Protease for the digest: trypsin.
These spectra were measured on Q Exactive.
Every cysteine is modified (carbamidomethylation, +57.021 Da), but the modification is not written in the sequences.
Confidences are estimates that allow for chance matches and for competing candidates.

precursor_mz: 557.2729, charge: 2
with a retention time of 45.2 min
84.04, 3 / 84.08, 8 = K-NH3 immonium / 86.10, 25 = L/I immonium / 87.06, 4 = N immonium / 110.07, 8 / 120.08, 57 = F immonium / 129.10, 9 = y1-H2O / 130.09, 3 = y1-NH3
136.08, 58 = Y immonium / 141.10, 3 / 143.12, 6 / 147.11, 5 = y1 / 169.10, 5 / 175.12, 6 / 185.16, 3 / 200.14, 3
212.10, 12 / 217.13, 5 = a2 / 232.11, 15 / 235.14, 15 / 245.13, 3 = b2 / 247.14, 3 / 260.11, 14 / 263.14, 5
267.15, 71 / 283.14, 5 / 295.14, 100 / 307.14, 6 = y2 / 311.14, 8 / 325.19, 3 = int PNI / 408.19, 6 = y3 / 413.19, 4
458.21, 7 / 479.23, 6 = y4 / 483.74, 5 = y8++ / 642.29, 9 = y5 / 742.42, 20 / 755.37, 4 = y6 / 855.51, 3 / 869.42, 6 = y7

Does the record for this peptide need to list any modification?
No modification to report.

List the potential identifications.
FPNIYATCK, 99%

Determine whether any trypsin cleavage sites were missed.
It has none.